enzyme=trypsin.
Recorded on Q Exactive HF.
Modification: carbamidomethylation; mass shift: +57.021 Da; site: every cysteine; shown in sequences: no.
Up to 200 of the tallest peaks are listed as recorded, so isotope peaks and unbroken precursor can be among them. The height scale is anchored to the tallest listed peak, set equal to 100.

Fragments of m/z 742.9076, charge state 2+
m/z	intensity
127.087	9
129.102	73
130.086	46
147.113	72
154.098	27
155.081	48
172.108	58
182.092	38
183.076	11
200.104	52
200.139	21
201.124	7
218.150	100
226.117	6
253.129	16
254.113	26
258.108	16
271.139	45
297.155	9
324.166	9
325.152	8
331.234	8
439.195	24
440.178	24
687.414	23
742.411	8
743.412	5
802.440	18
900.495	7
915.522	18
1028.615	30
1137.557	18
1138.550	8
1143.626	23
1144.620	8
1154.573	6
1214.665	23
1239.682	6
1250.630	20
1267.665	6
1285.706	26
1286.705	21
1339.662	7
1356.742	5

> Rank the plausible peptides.
QAAADLIDREAIAK (confident, 99%)

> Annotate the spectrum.
129.102 y1-H2O, 130.086 y1-NH3, 147.113 y1, 172.108 a2, 182.092 b2-H2O, 183.076 b2-NH3, 200.104 b2, 200.139 y2-H2O, 201.124 y2-NH3, 218.150 y2, 253.129 b3-H2O, 254.113 b3-NH3, 258.108 internal-AAD, 271.139 b3, 324.166 b4-H2O, 325.152 b4-NH3, 331.234 y3, 439.195 b5-H2O, 440.178 b5-NH3, 687.414 y6, 802.440 y7, 915.522 y8, 1028.615 y9, 1137.557 b11-NH3, 1143.626 y10, 1144.620 y10+i, 1154.573 b11, 1214.665 y11, 1250.630 b12-NH3, 1267.665 b12, 1285.706 y12, 1286.705 y12+i, 1356.742 y13

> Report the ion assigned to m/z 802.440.
At m/z 802.440: y7, corresponding to the last 7 residues (DREAIAK), charge 1+.

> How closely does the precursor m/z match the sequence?
Computed m/z 742.9070, giving +0.8 ppm error.

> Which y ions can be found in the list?
y1, y2, y3, y6, y7, y8, y9, y10, y11, y12 and y13.

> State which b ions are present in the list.
b2, b3, b11 and b12.